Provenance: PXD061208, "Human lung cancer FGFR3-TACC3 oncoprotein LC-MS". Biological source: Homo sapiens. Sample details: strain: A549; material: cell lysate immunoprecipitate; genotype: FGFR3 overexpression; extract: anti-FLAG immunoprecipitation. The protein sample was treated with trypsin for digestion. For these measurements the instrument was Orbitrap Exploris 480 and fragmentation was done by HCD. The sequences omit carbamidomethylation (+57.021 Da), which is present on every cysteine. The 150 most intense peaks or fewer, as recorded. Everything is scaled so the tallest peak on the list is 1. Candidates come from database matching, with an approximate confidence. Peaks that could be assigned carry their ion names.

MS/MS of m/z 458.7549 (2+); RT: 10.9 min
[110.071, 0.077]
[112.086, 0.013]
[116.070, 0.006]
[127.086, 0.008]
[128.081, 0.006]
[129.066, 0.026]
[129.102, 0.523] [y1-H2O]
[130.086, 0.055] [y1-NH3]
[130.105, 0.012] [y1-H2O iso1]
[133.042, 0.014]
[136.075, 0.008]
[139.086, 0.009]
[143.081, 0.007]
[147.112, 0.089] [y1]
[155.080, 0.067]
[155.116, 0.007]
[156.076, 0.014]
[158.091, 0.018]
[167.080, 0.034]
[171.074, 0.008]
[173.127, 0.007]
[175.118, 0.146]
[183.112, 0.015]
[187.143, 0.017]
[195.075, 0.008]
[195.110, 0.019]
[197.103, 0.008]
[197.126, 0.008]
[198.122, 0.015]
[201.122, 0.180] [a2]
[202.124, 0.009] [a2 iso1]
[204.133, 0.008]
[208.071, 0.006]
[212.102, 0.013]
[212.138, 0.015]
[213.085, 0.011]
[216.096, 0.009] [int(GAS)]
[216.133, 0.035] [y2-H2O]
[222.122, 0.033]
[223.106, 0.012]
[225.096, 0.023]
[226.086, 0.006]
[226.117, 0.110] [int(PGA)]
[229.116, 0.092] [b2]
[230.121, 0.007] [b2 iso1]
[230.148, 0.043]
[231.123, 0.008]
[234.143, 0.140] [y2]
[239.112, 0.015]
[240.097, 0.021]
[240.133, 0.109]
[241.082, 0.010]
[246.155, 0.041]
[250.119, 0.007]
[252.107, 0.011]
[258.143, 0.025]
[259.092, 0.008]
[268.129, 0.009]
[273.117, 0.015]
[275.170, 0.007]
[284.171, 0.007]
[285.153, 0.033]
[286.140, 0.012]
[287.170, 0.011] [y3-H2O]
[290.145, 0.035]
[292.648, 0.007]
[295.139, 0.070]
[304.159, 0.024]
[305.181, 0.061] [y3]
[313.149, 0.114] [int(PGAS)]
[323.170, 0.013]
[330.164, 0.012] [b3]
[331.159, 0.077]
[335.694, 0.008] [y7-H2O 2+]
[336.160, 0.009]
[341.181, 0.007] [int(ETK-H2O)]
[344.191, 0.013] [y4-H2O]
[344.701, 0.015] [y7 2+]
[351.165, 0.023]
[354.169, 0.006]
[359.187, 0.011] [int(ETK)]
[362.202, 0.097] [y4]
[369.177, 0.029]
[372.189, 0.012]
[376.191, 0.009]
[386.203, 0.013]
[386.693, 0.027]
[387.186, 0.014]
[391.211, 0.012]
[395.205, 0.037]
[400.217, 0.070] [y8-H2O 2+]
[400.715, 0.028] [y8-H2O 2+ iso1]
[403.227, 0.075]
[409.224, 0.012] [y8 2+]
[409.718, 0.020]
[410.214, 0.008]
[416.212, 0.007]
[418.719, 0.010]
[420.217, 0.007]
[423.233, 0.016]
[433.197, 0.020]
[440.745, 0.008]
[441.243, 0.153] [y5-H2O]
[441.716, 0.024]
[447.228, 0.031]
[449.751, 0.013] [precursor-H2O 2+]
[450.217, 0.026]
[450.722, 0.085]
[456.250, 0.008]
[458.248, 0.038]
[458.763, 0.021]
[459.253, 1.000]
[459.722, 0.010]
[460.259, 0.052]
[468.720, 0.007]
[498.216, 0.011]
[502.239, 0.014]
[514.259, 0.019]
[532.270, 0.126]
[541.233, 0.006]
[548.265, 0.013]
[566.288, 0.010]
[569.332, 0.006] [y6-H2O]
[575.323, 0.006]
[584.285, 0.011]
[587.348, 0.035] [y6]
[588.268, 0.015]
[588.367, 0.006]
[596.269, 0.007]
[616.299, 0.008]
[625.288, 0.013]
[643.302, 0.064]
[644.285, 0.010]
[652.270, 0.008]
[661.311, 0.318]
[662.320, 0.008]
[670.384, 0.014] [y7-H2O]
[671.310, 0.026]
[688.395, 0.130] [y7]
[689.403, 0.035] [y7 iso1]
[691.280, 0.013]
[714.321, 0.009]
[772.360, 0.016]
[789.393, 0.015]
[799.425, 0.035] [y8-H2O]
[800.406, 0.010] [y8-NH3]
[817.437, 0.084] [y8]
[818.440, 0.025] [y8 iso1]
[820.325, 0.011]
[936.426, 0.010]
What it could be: {"VETKPGASK": "confident"}
Modifications: none | Molecular formula: C39H69N11O14 | Theoretical neutral mass: 915.5025 Da | Explained intensity: 38% | Bonds covered: 7 of 8 | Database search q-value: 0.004 | From protein: Histone H1.1 (H1-1, Q02539) | Protein positions: 117-125 | Specificity: one end was not made by the enzyme | Order taken from the database: K4-P5